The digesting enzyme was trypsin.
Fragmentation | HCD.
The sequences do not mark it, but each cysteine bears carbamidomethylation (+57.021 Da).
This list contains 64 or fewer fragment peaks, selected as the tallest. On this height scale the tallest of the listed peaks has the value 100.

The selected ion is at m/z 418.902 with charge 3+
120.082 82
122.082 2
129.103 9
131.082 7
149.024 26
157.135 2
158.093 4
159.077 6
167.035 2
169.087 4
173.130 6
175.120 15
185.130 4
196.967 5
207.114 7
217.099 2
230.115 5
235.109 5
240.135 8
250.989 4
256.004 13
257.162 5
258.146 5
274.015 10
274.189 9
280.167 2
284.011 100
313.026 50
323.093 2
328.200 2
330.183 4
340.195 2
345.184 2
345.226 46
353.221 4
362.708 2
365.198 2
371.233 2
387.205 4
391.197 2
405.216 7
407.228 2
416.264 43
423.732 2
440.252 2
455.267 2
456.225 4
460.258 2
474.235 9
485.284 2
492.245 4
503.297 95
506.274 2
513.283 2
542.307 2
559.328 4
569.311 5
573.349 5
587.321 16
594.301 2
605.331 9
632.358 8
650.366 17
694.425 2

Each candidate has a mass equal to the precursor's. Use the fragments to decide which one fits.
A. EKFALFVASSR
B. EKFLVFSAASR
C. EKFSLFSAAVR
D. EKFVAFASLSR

Candidate C: EKFSLFSAAVR.

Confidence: 0.99
Identified fragments: 120.082 immonium F, 131.082 int(SA-CO), 158.093 y1-NH3, 159.077 int(SA), 175.120 y1, 207.114 int(FS-CO), 217.099 int(FS-H2O), 230.115 int(SAA), 235.109 int(FS), 240.135 b2-H2O, 257.162 y2-NH3, 258.146 b2, 274.189 y2, 328.200 y3-NH3, 345.226 y3, 387.205 b3-H2O, 405.216 b3, 416.264 y4, 474.235 b4-H2O, 485.284 y5-H2O, 492.245 b4, 503.297 y5, 587.321 b5-H2O, 605.331 b5, 632.358 y6-H2O, 650.366 y6